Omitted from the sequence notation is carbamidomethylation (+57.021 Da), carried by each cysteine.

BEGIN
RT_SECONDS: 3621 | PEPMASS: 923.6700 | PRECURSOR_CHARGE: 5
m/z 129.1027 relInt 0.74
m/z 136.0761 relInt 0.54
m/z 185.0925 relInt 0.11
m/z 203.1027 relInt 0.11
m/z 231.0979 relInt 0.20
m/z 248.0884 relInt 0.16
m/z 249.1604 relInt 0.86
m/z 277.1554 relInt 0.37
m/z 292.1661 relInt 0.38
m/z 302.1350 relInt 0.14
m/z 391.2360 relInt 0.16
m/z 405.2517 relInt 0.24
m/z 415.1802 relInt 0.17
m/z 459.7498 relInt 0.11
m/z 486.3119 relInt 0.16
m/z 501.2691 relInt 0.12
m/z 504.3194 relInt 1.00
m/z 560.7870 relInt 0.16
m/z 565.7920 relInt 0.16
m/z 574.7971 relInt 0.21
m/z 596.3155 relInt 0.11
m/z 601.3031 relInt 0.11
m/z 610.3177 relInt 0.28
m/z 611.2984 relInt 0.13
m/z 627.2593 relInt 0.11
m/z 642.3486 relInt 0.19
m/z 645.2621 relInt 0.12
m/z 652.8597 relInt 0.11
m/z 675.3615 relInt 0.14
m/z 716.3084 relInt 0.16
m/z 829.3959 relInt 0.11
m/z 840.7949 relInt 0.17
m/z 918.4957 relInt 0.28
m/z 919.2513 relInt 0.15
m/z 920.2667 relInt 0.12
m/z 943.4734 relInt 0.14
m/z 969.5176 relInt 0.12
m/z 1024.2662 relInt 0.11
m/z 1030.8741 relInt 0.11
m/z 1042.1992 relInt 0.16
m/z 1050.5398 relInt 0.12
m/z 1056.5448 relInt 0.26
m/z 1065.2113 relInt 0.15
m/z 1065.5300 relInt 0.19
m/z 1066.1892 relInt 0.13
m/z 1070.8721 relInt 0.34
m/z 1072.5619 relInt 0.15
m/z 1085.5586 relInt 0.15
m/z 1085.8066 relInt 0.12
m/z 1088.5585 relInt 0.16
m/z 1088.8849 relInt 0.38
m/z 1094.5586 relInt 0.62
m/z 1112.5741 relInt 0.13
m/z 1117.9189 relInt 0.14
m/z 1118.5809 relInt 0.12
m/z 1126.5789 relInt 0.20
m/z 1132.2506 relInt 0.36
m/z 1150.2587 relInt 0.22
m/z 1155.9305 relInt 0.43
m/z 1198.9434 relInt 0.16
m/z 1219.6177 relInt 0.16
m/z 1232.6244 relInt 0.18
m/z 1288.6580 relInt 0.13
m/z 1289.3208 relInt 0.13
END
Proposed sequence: IYKVPSTETEALASN[+0.9840]LMGMFEKRRFRKFLVFVANFDEND
Probability correct: 25%
Competing matches: IYKVPSTETEALASNLMGMFEKRRFRKFLVFVAN[+0.9840]FDEND (25%); something else (50%)
The peaks do not settle the modification site.
Measured neutral mass: 4613.314 Da
Identified fragments (best match):
Imm-Y	136.08
y2+	248.09
a2+	249.16
b2+	277.16
int TEA	302.14
int YKV	391.24
b3+	405.25
int PSTE	415.18
b8++	459.75
b4-H2O+	486.31
b9-H2O++	501.27
b4+	504.32
b10-H2O++	565.79
b10++	574.80
b11++	610.32
b8+	918.50
parent-NH3^5	920.27
y25+++	1042.20
b11+	1219.62

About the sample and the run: Organism(s): Homo sapiens. Tandem mass spectra were obtained by HCD.